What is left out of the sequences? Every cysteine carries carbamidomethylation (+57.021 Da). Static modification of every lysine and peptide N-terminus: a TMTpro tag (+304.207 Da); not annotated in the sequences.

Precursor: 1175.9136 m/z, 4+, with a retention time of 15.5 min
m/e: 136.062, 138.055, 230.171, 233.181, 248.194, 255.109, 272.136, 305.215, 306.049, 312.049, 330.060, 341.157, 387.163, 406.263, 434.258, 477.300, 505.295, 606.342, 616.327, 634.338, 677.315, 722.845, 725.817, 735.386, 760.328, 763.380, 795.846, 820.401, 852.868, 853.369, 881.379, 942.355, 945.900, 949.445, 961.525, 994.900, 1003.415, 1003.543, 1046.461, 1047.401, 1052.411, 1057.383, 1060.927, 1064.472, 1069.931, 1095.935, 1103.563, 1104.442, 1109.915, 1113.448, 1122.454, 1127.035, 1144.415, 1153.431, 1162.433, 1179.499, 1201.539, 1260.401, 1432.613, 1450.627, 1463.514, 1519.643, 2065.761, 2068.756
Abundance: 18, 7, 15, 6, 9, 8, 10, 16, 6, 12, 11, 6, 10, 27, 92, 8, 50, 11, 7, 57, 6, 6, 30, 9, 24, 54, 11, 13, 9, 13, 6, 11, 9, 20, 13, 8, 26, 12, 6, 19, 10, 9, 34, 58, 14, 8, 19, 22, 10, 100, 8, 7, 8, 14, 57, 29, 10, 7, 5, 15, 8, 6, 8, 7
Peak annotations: none
Hits: unassigned
Observed mass: 4699.625 Da

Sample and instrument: The sample is from Mus musculus. Conditions of this sample: run type: fraction series; material: leukemia cells from xenograft; health: CRLF2-rearranged Ph-like B-cell acute lymphoblastic leukemia; treatment: ruxolitinib in vivo; extract: TiO2 phosphopeptide enrichment; mixed channels: ruxolitinib 0, 3, 7, 28, 56 days in two xenograft models; fraction: 3. Protease: trypsin. Instrument used: Q Exactive HF. Fragmentation used: HCD.